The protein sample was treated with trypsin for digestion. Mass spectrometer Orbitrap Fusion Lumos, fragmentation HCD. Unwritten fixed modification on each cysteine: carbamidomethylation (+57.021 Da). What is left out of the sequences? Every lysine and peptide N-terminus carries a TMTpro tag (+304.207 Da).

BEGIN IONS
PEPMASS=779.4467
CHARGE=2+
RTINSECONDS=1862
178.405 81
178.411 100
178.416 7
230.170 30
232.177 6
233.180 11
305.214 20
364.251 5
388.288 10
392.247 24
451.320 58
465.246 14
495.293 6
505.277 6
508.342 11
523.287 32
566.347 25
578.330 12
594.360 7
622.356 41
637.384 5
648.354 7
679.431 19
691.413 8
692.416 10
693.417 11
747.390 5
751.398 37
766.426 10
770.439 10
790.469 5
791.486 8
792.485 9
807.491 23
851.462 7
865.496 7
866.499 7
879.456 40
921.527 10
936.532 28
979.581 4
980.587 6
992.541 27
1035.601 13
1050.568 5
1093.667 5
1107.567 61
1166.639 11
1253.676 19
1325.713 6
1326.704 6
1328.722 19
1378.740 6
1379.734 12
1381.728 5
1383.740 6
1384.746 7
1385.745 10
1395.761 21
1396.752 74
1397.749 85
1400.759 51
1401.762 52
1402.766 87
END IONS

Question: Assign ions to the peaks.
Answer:
* 451.32 = y1
* 566.35 = y2
* 679.43 = y3
* 807.49 = y4
* 936.53 = y5
* 1035.60 = y6
* 1166.64 = y7
* 392.25 = b1
* 523.29 = b2
* 622.36 = b3
* 751.40 = b4
* 879.46 = b5
* 992.54 = b6
* 1107.57 = b7
* 790.47 = y4-NH3
* 505.28 = b2-H2O
* 364.25 = a1
* 495.29 = a2
* 594.36 = a3
* 851.46 = a5
* 770.44 = parent-H2O 2+
* 305.21 = tag ion

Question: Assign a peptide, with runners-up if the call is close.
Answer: SMVEQLDK, 99%

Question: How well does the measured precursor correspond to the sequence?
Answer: A theoretical m/z of 779.4437 puts the error at +3.8 ppm.

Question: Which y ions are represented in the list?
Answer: y1, y2, y3, y4, y5, y6 and y7.